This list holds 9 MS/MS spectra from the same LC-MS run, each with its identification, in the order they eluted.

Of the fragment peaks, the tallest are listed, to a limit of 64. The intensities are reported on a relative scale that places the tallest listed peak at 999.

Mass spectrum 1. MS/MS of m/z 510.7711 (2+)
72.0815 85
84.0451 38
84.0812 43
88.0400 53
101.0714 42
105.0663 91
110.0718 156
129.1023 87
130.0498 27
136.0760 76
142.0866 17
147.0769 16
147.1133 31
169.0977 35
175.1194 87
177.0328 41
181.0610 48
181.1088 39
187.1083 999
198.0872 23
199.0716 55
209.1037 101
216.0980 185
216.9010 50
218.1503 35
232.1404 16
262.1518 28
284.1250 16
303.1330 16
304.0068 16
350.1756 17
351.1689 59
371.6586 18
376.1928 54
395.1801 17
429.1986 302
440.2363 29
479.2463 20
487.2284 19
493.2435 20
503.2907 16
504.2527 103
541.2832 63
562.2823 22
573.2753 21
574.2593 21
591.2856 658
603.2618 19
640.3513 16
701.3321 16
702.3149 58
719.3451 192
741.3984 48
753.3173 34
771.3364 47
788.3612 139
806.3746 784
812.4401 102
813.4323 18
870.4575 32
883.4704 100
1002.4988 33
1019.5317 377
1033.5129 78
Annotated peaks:
mz,ion
175.1194,y(1)+
503.2907,y(4)+
640.3513,y(5)+
741.3984,y(6)+
812.4401,y(7)+
883.4704,y(8)+
209.1037,b(2)+
181.1088,a(2)+
110.0718,H immonium
Likeliest peptide: HAATHITNR
Estimated confidence: 90%
Other contenders: none found

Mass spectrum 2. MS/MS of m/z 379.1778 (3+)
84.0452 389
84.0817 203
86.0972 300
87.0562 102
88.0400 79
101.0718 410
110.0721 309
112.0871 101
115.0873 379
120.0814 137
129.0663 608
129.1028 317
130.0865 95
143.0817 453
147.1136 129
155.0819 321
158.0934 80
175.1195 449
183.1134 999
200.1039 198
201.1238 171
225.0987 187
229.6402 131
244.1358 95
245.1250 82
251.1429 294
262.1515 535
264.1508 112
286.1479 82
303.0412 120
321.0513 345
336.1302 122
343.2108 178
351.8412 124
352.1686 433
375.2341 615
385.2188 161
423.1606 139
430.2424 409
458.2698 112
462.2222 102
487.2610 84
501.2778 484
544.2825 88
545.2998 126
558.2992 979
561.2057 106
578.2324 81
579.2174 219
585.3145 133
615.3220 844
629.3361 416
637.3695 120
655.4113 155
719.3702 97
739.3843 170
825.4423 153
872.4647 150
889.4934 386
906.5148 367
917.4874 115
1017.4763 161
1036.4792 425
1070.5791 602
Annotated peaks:
mz,ion
175.1195,y(1)+
262.1515,y(2)+
375.2341,y(3)+
158.0934,y(1)-NH3+
244.1358,y(2)-H2O+
245.1250,y(2)-NH3+
458.2698,y(4)-CH4SO+
719.3702,y(7)-CH4SO+
336.1302,b(3)-NH3+
423.1606,b(4)-NH3+
101.0718,a(1)+
84.0452,Q-NH3 immonium
86.0972,L/I immonium
110.0721,H immonium
112.0871,R-NH3 immonium
Likeliest peptide: QSHSSSM[+15.9949]ISR
Estimated confidence: 90%
Other contenders: none found

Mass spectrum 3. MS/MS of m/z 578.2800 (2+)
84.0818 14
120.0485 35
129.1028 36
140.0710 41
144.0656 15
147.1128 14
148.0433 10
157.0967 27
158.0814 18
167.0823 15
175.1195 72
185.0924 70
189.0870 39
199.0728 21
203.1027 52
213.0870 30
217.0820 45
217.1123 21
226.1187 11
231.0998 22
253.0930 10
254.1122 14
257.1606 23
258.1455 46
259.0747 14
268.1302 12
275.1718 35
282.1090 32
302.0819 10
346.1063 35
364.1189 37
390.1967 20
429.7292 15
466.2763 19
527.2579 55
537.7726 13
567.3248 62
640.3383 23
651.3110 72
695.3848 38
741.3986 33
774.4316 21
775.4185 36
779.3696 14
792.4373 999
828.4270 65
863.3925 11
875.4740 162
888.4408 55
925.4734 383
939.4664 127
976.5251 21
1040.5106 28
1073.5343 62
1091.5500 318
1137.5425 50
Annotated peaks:
mz,ion
175.1195,y(1)+
466.2763,y(3)+
567.3248,y(4)+
695.3848,y(5)+
792.4373,y(6)+
939.4664,y(7)+
1040.5106,y(8)+
217.0820,b(2)+
364.1189,b(3)+
774.4316,y(6)-H2O+
775.4185,y(6)-NH3+
875.4740,y(7)-CH4SO+
976.5251,y(8)-CH4SO+
199.0728,b(2)-H2O+
346.1063,b(3)-H2O+
189.0870,a(2)+
226.1187,internal-PQ
84.0818,K-NH3 immonium
Likeliest peptide: DTM[+15.9949]PQTYKR
Estimated confidence: 99%
Other contenders: none found

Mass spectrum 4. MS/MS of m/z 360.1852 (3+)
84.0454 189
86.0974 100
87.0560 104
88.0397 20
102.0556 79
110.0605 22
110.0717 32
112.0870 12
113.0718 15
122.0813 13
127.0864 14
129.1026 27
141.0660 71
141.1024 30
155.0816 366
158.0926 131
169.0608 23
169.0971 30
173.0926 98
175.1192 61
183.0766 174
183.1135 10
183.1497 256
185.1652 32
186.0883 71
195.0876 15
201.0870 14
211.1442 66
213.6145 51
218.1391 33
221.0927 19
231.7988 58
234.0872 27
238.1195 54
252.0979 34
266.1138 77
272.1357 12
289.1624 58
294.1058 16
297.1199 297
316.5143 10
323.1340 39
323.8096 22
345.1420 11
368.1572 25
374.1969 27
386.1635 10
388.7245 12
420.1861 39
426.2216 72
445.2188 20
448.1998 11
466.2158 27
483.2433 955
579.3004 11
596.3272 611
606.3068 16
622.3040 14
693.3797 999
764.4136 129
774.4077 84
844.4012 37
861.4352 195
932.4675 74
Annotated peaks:
mz,ion
175.1192,y(1)+
289.1624,y(2)+
426.2216,y(3)+
213.6145,y(3)++
483.2433,y(4)+
596.3272,y(5)+
693.3797,y(6)+
764.4136,y(7)+
201.0870,b(2)+
386.1635,b(4)+
158.0926,y(1)-NH3+
272.1357,y(2)-NH3+
466.2158,y(4)-NH3+
579.3004,y(5)-NH3+
374.1969,y(7)-NH3++
861.4352,y(8)-NH3+
932.4675,y(9)-NH3+
183.0766,b(2)-H2O+
297.1199,b(3)-H2O+
368.1572,b(4)-H2O+
102.0556,a(1)+
173.0926,a(2)+
141.1024,internal-AP-CO
169.0971,internal-AP
183.1497,internal-PI-CO
186.0883,internal-AN
195.0876,internal-GH
211.1442,internal-PI
84.0454,E-H2O immonium
86.0974,L/I immonium
87.0560,N immonium
110.0717,H immonium
112.0870,R-NH3 immonium
Likeliest peptide: EANAPIGHNR
Estimated confidence: 99%
Other contenders: none found

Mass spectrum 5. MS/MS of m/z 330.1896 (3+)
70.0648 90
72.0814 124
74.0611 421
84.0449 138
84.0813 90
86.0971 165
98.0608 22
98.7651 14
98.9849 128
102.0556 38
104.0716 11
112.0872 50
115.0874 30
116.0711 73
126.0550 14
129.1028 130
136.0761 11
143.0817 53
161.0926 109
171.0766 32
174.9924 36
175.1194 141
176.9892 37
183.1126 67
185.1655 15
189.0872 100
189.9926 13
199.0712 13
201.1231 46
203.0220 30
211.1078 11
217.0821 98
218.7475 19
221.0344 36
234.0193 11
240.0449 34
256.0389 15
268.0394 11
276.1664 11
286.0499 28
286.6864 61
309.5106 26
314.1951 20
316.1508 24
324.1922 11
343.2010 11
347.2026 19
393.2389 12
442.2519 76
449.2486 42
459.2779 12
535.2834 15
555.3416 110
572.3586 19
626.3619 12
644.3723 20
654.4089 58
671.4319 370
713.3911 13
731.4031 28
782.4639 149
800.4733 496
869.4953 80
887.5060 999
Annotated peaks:
mz,ion
175.1194,y(1)+
459.2779,y(3)+
572.3586,y(4)+
286.6864,y(4)++
671.4319,y(5)+
800.4733,y(6)+
887.5060,y(7)+
189.0872,b(2)+
314.1951,y(2)-NH3+
442.2519,y(3)-NH3+
555.3416,y(4)-NH3+
654.4089,y(5)-NH3+
782.4639,y(6)-H2O+
869.4953,y(7)-H2O+
171.0766,b(2)-H2O+
74.0611,a(1)+
161.0926,a(2)+
199.0712,internal-SE-H2O
217.0821,internal-SE
316.1508,internal-SEV
72.0814,V immonium
84.0449,E-H2O immonium
86.0971,L/I immonium
102.0556,E immonium
112.0872,R-NH3 immonium
Likeliest peptide: TSEVIQRR
Estimated confidence: 99%
Other contenders: none found

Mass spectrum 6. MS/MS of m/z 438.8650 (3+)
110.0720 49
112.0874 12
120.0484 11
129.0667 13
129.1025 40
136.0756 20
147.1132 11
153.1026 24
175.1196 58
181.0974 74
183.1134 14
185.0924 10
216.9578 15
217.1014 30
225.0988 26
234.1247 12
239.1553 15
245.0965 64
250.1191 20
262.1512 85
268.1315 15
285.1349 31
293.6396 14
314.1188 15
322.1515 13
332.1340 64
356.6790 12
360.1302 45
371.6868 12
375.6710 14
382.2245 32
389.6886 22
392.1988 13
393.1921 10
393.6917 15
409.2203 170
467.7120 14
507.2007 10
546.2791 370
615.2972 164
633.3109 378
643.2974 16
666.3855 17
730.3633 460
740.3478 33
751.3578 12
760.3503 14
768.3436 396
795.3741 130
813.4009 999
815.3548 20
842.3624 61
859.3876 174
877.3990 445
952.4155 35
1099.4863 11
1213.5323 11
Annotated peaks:
mz,ion
147.1132,y(1)+
815.3548,y(6)+
952.4155,y(7)+
1099.4863,y(8)+
1213.5323,y(9)+
129.1025,y(1)-H2O+
751.3578,y(6)-CH4SO+
467.7120,y(7)-H2O++
110.0720,H immonium
136.0756,Y immonium
Likeliest peptide: TNFHTEQM[+15.9949]YK
Estimated confidence: 90%
Other contenders: none found

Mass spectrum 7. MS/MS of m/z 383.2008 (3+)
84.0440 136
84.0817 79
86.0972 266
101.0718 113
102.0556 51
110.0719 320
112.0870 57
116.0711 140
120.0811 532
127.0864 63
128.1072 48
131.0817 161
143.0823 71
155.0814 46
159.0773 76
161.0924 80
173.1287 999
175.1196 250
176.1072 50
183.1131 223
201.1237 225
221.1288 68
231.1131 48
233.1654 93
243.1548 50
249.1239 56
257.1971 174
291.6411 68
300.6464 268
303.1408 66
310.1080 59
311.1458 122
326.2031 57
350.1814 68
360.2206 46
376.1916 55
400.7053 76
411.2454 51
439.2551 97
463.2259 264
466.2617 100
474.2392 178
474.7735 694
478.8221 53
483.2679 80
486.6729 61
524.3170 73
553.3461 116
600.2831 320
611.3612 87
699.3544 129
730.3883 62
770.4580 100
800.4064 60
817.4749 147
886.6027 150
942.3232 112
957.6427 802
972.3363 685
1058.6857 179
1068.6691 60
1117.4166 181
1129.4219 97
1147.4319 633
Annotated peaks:
mz,ion
175.1196,y(1)+
376.1916,y(3)+
463.2259,y(4)+
600.2831,y(5)+
300.6464,y(5)++
699.3544,y(6)+
350.1814,y(6)++
800.4064,y(7)+
400.7053,y(7)++
474.2392,y(8)++
201.1237,b(2)+
291.6411,y(5)-H2O++
183.1131,b(2)-H2O+
173.1287,a(2)+
110.0719,H immonium
112.0870,R-NH3 immonium
120.0811,F immonium
Likeliest peptide: TVFTVHSNSR
Estimated confidence: 99%
Other contenders: none found

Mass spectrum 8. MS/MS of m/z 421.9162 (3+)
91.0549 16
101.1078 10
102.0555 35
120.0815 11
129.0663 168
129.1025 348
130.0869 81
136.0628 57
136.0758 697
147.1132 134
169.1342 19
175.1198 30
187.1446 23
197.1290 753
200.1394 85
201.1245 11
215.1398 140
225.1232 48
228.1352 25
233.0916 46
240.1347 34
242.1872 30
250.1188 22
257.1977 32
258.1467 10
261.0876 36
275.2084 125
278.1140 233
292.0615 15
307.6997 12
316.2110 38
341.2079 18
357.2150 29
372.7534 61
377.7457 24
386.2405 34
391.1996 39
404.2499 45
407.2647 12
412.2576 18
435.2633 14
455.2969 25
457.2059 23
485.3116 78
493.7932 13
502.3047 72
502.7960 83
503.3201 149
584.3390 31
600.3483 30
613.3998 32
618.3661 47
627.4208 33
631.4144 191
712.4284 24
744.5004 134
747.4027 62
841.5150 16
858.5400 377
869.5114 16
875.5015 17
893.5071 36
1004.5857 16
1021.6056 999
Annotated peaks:
mz,ion
147.1132,y(1)+
275.2084,y(2)+
404.2499,y(3)+
503.3201,y(4)+
631.4144,y(5)+
316.2110,y(5)++
744.5004,y(6)+
372.7534,y(6)++
858.5400,y(7)+
1021.6056,y(8)+
341.2079,y(8)+++
129.1025,y(1)-H2O+
130.0869,y(1)-NH3+
257.1977,y(2)-H2O+
386.2405,y(3)-H2O+
485.3116,y(4)-H2O+
613.3998,y(5)-H2O+
307.6997,y(5)-NH3++
841.5150,y(7)-NH3+
1004.5857,y(8)-NH3+
502.3047,y(8)-H2O++
502.7960,y(8)-NH3++
225.1232,b(2)-H2O+
102.0555,a(1)+
215.1398,a(2)+
200.1394,internal-NI-CO
228.1352,internal-NI
240.1347,internal-EK-H2O
242.1872,internal-IK
250.1188,internal-YN-CO
258.1467,internal-EK
278.1140,internal-YN
357.2150,internal-KVE
391.1996,internal-IYN
455.2969,internal-NIKV
101.1078,K immonium
136.0758,Y immonium
Likeliest peptide: EIYNIKVEKK
Estimated confidence: 99%
Other contenders: none found

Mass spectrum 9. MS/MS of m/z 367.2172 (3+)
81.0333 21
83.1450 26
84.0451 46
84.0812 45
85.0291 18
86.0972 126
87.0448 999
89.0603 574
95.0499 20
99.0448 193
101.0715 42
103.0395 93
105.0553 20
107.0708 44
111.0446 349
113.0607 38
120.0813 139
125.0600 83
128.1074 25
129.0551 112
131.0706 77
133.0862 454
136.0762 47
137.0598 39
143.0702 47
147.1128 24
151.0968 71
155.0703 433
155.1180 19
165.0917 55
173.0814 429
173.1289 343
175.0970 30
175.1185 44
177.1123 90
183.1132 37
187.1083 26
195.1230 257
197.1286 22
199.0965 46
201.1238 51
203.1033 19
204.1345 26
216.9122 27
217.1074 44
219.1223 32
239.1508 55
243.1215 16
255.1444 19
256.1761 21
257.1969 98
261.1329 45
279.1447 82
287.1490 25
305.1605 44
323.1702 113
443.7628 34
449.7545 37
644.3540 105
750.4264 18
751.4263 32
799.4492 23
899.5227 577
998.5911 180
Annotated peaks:
mz,ion
175.1185,y(1)+
644.3540,y(6)+
899.5227,y(8)+
998.5911,y(9)+
201.1238,b(2)+
255.1444,y(2)-NH3+
183.1132,b(2)-H2O+
173.1289,a(2)+
120.0813,F immonium
Likeliest peptide: TVVRPAGFPR
Estimated confidence: 90%
Other contenders: none found

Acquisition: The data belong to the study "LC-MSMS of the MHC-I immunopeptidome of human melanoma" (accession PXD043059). Derived from Homo sapiens. The sample: extract: MHC class I immunoprecipitated peptides. These are peptides measured without any protease digest. Analysis was carried out on orbitrap.